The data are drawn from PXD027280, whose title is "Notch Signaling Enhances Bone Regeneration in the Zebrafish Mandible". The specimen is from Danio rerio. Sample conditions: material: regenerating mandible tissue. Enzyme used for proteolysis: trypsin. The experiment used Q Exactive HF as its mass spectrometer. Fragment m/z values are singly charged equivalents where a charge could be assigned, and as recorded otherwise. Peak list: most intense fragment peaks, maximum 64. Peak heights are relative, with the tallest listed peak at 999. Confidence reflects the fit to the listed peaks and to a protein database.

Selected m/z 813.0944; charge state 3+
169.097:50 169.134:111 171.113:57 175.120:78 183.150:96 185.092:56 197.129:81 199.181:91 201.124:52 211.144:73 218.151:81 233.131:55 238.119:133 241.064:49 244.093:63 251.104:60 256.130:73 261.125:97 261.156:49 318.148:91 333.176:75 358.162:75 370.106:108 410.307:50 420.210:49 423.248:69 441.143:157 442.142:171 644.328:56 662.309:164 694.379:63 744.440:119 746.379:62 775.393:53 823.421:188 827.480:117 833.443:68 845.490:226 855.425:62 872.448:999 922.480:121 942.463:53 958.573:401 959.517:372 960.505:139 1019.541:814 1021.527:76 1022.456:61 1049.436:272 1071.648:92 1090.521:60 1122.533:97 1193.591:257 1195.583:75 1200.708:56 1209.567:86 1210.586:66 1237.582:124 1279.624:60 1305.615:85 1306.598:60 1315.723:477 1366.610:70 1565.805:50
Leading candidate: RIVLFDTLLEDYSPLNQSGEK (0.99)
Monoisotopic mass: 2436.2537 Da
Error: +3.2 ppm
Share of listed intensity explained: 46%
Cleavages seen: 11 of 20
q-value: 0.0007
Organism: Danio rerio
Measured neutral mass: 2436.261 Da
Order not fixed by the main ion series: R1-D6, Y12-S13, N16-Q17, G19-K21
Fragment matches:
169.097 50 ?
169.134 111 ?
171.113 57 ?
175.120 78 ?
183.150 96 int PL-CO
185.092 56 int SP
197.129 81 ?
199.181 91 ?
201.124 52 ?
211.144 73 int PL
218.151 81 ?
233.131 55 ?
238.119 133 ?
241.064 49 ?
244.093 63 ?
251.104 60 int YS
256.130 73 ?
261.125 97 ?
261.156 49 ?
318.148 91 ?
333.176 75 y_3
358.162 75 int LED
370.106 108 ?
410.307 50 ?
420.210 49 y_4
423.248 69 b_7^2
441.143 157 ?
442.142 171 ?
644.328 56 ?
662.309 164 y_6
694.379 63 ?
744.440 119 b_6
746.379 62 ?
775.393 53 y_7
823.421 188 b_14-NH3^2
827.480 117 b_7-H2O
833.443 68 ?
845.490 226 b_7
855.425 62 y_8-NH3
872.448 999 y_8
922.480 121 ?
942.463 53 y_9-NH3
958.573 401 b_8
959.517 372 ?
960.505 139 ?
1019.541 814 ?
1021.527 76 ?
1022.456 61 ?
1049.436 272 ?
1071.648 92 b_9
1090.521 60 ?
1122.533 97 y_10
1193.591 257 ?
1195.583 75 ?
1200.708 56 b_10
1209.567 86 ?
1210.586 66 ?
1237.582 124 y_11
1279.624 60 ?
1305.615 85 ?
1306.598 60 ?
1315.723 477 b_11
1366.610 70 y_12
1565.805 50 b_13